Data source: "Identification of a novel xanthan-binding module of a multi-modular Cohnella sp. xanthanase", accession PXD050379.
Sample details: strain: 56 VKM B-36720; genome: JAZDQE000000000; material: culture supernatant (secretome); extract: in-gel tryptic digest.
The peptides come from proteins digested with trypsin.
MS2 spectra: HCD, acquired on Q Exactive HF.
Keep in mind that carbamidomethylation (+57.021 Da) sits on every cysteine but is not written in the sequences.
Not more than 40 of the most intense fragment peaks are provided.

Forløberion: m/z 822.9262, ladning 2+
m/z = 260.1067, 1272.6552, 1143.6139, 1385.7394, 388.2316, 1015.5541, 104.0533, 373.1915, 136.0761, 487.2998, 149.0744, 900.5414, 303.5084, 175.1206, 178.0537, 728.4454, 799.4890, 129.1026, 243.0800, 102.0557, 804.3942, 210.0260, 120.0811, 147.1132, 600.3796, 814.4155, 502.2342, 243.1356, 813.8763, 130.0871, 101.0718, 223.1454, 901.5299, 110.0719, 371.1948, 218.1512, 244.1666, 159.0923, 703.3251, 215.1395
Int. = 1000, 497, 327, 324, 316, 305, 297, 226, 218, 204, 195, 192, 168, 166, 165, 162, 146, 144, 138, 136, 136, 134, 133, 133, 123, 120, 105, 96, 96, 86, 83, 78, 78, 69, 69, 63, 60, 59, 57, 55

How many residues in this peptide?
The peptide has 15 residues.

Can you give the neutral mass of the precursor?
Mass (neutral) 1643.838 Da, computed as (m/z − 1.00728) × 2.

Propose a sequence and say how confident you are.
- MQIEQDTAQIVGGVR	99%

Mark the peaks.
  101.0718 immonium Q
  102.0557 immonium E
  104.0533 immonium M
  175.1206 y1+
  215.1395 IE-CO internal
  243.0800 b2-NH3+
  243.1356 IE internal
  260.1067 b2+
  371.1948 QIE internal
  373.1915 b3+
  388.2316 y4+
  487.2998 y5+
  502.2342 b4+
  600.3796 y6+
  728.4454 y7+
  814.4155 p-NH3++
  1015.5541 y10+
  1143.6139 y11+
  1272.6552 y12+
  1385.7394 y13+

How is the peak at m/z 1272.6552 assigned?
m/z 1272.6552 corresponds to y12+, i.e. the last 12 residues (EQDTAQIVGGVR), charge 1+.

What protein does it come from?
Chorismate synthase (aroC, A0ABT6TF72, Cohnella hashimotonis), residues 51 to 65.